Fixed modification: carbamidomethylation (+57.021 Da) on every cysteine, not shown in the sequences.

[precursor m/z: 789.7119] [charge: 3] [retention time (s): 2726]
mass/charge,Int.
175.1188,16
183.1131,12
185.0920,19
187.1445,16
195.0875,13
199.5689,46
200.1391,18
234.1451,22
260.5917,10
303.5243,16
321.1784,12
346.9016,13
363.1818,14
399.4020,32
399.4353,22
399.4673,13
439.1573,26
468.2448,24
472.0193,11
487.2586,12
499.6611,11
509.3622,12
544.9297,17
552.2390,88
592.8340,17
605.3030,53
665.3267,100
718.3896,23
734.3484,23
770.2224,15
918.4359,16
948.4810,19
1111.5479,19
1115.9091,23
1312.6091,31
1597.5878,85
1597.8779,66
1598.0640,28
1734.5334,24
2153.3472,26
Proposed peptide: HGDEIISTTTSNYETLHFSSK
Confidence: near certain
Alternatives: none in contention
Molecular formula: C102H155N27O38
Theoretical neutral mass: 2366.1026 Da
Error: +4.7 ppm
Bonds covered: 12 of 20
Residues the ladder does not order: H1-G2, D3-E4, S7-T10, S11-N12, E14-T15, S20-K21
Identified fragments: 234.1451 = y2 | 321.1784 = y3 | 468.2448 = y4 | 605.3030 = y5 | 718.3896 = y6 | 948.4810 = y8 | 1111.5479 = y9 | 1312.6091 = y11 | 195.0875 = b2 | 439.1573 = b4 | 552.2390 = b5 | 665.3267 = b6 | 734.3484 = b7-H2O

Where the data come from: In terms of species, the sample is from Schistosoma mansoni. Experimental condition: material: esophageal fragment; time: adult, 45 days after mouse infection. The digest was prepared with trypsin.